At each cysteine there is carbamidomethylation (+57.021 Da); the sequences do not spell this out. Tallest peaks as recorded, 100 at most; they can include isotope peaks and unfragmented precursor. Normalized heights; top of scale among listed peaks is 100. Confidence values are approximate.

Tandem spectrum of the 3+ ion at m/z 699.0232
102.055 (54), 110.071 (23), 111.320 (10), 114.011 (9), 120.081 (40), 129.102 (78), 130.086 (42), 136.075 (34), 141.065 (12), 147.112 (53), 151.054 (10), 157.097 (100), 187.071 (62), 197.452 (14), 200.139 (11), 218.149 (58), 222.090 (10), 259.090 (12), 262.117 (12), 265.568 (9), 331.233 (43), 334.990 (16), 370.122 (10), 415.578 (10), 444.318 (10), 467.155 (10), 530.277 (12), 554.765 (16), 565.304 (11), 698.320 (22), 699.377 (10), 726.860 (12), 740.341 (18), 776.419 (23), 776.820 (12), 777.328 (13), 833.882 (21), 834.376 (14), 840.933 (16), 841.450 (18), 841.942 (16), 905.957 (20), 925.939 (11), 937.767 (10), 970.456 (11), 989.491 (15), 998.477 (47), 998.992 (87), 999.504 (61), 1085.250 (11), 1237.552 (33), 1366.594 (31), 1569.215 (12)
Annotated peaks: 157.097 is b2; 129.102 is a2; 187.071 is internal-GE; 218.149 is y2; 102.055 is immonium E; 147.112 is y1; 331.233 is y3; 130.086 is y1-17; 120.081 is immonium F; 776.419 is y12^2; 110.071 is immonium H; 840.933 is y13^2; 989.491 is y16-18^2; 259.090 is internal-EE; 200.139 is y2-18; 444.318 is y4
Best hit: VGEEEFFIFRDH[Oxidation]EILAK (confidence 70%)

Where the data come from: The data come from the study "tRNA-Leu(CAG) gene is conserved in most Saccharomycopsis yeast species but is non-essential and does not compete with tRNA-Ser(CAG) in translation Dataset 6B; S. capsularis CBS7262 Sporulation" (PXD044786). Organism(s): Saccharomycopsis capsularis. Protease used: trypsin. The instrument used was Q Exactive. The software merged each recognised isotope cluster into one peak at charge 1.